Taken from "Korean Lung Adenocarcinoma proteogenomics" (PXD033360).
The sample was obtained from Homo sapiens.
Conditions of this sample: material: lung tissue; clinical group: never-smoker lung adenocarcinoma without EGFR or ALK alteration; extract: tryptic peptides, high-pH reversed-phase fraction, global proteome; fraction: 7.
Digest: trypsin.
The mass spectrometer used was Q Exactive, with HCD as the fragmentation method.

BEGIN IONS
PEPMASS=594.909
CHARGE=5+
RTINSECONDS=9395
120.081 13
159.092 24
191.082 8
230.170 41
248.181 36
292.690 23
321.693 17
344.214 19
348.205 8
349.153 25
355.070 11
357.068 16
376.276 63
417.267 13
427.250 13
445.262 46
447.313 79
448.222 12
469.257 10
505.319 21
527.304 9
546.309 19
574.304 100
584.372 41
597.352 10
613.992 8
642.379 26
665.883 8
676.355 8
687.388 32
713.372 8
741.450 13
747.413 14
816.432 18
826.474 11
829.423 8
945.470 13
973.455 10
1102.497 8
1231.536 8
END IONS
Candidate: (+229.16)-NTELEEWLRQEMEVQNQHAK(+229.16)
Confidence in the match: 99%
Modifications: a TMT 6/10/11-plex tag on the N-terminus and a TMT 6/10/11-plex tag on K20
Elemental formula: C122[13C]8H206N34[15N]2O41S
Calculated monoisotopic mass: 2969.5071 Da
Explained intensity: 69%
Cleavages seen: 13 of 19
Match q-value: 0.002
Organism: Homo sapiens
Measured neutral mass: 2969.509 Da
Ions assigned: {"W immonium": 159.09, "tag ion": 230.17, "y3 2+": 292.69, "b1": 344.21, "y4-NH3 2+": 348.21, "y1": 376.28, "a2": 417.27, "b2-H2O": 427.25, "b2": 445.26, "y2": 447.31, "y6-NH3 2+": 469.26, "y7 2+": 527.30, "a3": 546.31, "b3": 574.30, "y3": 584.37, "y13 3+": 613.99, "b4": 687.39, "b5": 816.43, "y5": 826.47, "b11 2+": 829.42, "b6": 945.47}